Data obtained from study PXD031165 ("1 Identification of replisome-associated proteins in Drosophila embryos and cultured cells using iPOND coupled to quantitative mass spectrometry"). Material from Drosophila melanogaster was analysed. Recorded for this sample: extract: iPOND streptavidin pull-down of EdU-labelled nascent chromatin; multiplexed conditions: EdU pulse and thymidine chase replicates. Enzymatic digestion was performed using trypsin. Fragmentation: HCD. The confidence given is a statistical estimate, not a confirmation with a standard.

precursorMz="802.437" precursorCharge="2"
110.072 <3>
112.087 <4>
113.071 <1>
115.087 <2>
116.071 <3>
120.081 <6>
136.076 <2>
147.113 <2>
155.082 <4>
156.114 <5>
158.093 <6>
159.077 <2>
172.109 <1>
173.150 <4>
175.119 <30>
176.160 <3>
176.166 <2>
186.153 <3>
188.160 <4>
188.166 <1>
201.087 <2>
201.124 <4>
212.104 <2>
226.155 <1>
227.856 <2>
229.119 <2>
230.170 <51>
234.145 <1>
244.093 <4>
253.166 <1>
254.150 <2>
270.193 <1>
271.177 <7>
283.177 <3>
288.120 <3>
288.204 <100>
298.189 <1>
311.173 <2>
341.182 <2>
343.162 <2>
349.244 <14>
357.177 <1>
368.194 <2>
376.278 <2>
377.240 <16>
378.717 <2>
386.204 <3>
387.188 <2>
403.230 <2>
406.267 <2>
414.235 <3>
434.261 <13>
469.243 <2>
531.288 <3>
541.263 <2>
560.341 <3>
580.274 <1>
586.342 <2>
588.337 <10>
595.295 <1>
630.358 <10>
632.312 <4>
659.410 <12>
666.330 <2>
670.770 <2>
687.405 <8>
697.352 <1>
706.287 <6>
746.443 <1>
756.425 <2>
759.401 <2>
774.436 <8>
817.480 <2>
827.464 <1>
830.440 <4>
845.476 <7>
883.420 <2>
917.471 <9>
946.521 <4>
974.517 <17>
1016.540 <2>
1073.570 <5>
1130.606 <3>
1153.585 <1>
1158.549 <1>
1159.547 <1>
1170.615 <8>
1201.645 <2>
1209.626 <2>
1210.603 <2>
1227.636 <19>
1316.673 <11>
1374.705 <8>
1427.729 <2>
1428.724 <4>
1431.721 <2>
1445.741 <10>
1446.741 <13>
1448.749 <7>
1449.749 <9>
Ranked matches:
1. [+229.1629]-FGPGVSAEVGADLR | 99%
PTMs: a TMT 6/10/11-plex tag on the N-terminus
Chemical formula: C68[13C]4H115N18[15N]O22
Calculated monoisotopic mass: 1602.8569 Da
Explained intensity: 76%
Backbone bonds with an ion: 12 of 13
Labelled peaks:
  112.087 immonium R-17
  120.081 immonium F
  155.082 int GP
  158.093 y1-17
  159.077 int SA
  175.119 y1
  201.087 int AE
  201.124 int EV-28
  212.104 int GPG
  229.119 int EV
  230.170 cleaved tag
  244.093 int GAD
  254.150 int PGV
  270.193 y2-18
  271.177 y2-17
  288.120 int SAE
  288.204 y2
  311.173 int GPGV
  341.182 int PGVS
  343.162 int VGAD
  349.244 a1
  357.177 int AEVG
  377.240 b1
  386.204 y3-17
  387.188 int VSAE
  403.230 y3
  406.267 a2
  434.261 b2
  531.288 y5
  541.263 int PGVSAE
  560.341 a4
  588.337 b4
  630.358 y6
  659.410 a5
  687.405 b5
  746.443 a6
  756.425 b6-18
  759.401 y7
  774.436 b6
  817.480 a7
  827.464 b7-18
  830.440 y8
  845.476 b7
  917.471 y9
  946.521 a8
  974.517 b8
  1016.540 y10
  1130.606 b10
  1153.585 y12-17
  1170.615 y12
  1201.645 b11
  1209.626 y13-18
  1210.603 y13-17
  1227.636 y13
  1316.673 b12